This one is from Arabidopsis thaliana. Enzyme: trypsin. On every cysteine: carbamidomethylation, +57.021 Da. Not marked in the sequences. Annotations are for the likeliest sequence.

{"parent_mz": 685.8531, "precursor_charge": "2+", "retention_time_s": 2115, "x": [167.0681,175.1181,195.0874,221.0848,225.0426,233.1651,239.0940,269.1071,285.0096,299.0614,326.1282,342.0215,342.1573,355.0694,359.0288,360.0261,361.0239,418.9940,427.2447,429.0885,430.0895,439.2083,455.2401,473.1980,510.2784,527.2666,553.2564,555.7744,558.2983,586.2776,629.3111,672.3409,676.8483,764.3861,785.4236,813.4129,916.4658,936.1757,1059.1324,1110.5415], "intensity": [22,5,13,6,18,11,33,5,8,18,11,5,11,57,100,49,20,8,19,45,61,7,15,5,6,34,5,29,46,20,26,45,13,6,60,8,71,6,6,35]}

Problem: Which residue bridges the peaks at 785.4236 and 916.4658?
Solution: The residue mass of methionine (M) is 131.0405, which matches the gap of 131.0422.

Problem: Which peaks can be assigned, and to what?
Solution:
916.4658: y8+
785.4236: y7+
558.2983: y5+
672.3409: y6+
1110.5415: y10+
527.2666: y9++
555.7744: y10++
629.3111: y11++
586.2776: b5+
427.2447: a4+
455.2401: b4+
195.0874: int(GH)
676.8483: parent-H2O++
326.1282: int(GHM)
342.1573: int(FGH)
233.1651: a2+
813.4129: b7+
439.2083: int(GHML)
175.1181: y1+
473.1980: int(FGHM)
269.1071: int(HM)

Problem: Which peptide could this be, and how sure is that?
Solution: IFGHMLNPTGQR
P(correct): 0.99

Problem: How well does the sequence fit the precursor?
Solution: The computed m/z is 685.8535; the error is therefore -0.6 ppm.

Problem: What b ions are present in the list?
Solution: b4, b5 and b7.

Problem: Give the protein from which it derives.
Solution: Small ribosomal subunit protein mS33 (C24_LOCUS24522, A0A5S9YBM0), residues 85 to 96; the same sequence is also encoded elsewhere (other genes: 3).

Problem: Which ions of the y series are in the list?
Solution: y1, y5, y6, y7, y8, y9, y10 and y11.